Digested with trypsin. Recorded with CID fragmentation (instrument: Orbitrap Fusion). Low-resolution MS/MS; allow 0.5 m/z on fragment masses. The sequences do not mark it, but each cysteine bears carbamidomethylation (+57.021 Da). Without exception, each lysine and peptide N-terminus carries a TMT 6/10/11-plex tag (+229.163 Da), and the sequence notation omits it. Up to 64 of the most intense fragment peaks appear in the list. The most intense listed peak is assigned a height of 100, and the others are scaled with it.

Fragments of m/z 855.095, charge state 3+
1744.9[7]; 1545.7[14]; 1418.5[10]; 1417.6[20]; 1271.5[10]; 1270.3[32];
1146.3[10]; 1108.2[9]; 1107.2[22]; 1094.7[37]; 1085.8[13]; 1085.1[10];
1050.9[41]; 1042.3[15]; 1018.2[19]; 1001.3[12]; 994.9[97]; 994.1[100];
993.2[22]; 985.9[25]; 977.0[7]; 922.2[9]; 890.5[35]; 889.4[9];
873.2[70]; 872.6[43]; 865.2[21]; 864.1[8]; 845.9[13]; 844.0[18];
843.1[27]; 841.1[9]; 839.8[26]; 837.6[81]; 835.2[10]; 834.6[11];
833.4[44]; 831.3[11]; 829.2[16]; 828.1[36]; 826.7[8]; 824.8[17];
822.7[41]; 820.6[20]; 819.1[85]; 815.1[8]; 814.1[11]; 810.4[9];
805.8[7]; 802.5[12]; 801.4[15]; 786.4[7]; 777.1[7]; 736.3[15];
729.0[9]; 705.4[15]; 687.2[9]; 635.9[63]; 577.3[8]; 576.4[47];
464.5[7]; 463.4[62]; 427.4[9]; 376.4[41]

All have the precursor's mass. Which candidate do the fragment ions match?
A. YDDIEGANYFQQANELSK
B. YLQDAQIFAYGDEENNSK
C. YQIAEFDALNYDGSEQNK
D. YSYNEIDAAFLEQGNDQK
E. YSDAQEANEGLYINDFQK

Choice A, YDDIEGANYFQQANELSK. Matched b and y ions by option: 19 for A, 6 for B, 5 for C, 4 for D and 7 for E.

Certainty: 99%
Fragment annotation: 376.4: y1, 463.4: y2, 576.4: y3, 705.4: y4, 819.1: y5, 890.5: y6, 729.0: y10^2+, 736.3: b4, 865.2: b5, 922.2: b6, 993.2: b7, 1107.2: b8, 1270.3: b9, 635.9: b9^2+, 1417.6: b10, 1545.7: b11, 837.6: b12^2+, 1744.9: b13, 873.2: b13^2+, 994.1: b15^2+, 1050.9: b16^2+, 1094.7: b17^2+, 687.2: y4-18, 801.4: y5-18, 828.1: b12-18^2+, 864.1: b13-18^2+, 464.5: y2 iso1, 577.3: y3 iso1, 1108.2: b8 iso1, 1271.5: b9 iso1, 1418.5: b10 iso1